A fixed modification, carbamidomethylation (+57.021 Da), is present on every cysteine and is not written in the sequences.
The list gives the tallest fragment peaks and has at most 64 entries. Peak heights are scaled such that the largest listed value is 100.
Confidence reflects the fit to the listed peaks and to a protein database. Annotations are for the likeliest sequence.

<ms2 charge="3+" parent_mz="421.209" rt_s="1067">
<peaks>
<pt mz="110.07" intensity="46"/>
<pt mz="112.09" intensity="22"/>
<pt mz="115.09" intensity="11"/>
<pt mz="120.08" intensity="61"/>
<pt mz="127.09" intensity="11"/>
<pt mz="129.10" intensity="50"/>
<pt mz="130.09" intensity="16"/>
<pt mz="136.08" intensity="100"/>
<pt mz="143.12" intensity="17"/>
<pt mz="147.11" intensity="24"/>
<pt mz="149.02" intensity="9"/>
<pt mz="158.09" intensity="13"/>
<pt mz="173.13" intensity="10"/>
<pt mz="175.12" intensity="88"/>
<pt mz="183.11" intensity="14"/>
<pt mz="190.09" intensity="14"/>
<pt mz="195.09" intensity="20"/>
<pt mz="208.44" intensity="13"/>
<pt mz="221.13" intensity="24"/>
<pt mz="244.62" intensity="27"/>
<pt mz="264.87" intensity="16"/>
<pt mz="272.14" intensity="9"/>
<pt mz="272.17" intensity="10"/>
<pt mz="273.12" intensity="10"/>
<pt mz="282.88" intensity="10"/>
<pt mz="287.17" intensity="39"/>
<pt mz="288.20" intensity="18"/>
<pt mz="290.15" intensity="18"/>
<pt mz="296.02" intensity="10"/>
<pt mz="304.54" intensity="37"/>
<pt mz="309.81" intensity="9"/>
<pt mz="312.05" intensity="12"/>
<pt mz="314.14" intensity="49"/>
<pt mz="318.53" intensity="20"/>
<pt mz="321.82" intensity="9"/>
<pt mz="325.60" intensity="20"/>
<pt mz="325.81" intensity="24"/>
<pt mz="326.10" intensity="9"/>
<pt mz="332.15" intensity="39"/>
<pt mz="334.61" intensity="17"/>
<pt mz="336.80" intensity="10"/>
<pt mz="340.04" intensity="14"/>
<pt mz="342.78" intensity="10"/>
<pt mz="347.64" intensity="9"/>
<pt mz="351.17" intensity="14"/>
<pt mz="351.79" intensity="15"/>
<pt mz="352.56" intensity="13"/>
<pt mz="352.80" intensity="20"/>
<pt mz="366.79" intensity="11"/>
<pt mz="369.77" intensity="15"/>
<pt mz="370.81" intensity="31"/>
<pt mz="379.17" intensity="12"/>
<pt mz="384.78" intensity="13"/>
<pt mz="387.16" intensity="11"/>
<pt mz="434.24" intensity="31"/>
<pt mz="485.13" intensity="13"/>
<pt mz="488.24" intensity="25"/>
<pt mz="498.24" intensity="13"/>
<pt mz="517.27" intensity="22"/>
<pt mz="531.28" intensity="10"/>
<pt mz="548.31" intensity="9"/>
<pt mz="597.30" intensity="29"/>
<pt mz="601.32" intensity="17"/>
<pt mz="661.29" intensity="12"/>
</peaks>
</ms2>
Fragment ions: y1 147.11, y3 351.17, y4 498.24, y5 661.29, b2 195.09, b3 332.15, b5 488.24, b5^2 244.62, b6 601.32, y1-18 129.10, y1-17 130.09, y3-64 287.17, y4-64 434.24, y5-64 597.30, b3-18 314.14, imm. H 110.07, imm. F 120.08, imm. Y 136.08
Proposed peptide: HGHVGIYFGM[Oxidation]K, 0.99
PTMs: oxidation on M10
Elemental formula: C58H84N16O14S
Bonds covered: 7 of 10
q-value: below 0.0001
Residues whose order the peaks leave open: H1-G2, V4-G5, G9-M10

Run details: Digestion: trypsin. Data were collected with HCD fragmentation on Q Exactive.